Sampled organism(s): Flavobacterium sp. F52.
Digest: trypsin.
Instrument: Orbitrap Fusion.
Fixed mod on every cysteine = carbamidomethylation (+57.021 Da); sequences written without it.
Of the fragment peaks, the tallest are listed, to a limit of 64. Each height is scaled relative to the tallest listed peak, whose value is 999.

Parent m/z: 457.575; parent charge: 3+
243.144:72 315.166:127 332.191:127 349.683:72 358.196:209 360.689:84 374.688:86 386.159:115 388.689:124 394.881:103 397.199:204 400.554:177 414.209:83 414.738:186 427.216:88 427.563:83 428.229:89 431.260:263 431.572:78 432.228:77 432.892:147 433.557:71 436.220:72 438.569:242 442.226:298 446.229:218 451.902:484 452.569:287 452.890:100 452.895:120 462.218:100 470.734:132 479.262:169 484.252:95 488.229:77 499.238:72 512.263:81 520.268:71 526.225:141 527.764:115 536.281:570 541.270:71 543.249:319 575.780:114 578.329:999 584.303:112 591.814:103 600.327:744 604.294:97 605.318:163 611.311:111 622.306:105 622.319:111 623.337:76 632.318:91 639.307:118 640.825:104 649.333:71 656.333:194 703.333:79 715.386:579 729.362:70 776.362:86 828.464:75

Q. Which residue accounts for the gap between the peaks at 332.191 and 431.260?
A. The two peaks differ by 99.069; this matches valine (V), residue mass 99.068.

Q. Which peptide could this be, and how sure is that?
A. GNKNEIHFVQGK 99%

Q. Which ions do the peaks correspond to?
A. 243.144 (int(NK)), 315.166 (y3-NH3), 332.191 (y3), 349.683 (y6-NH3++), 358.196 (y6++), 388.689 (b7-NH3++), 397.199 (b7++), 400.554 (y10+++), 414.209 (b4), 414.738 (y7++), 431.260 (y4), 438.569 (y11+++), 451.902 (precursor-NH3+++), 462.218 (b8-NH3++), 470.734 (b8++), 479.262 (y8++), 512.263 (int(HFVQ)), 520.268 (b9++), 526.225 (b5-NH3), 527.764 (y9-NH3++), 536.281 (y9++), 543.249 (b5), 575.780 (b10-NH3++), 578.329 (y5), 591.814 (y10-NH3++), 600.327 (y10++), 604.294 (b11-NH3++), 639.307 (b6-NH3), 656.333 (b6), 715.386 (y6), 776.362 (b7-NH3), 828.464 (y7)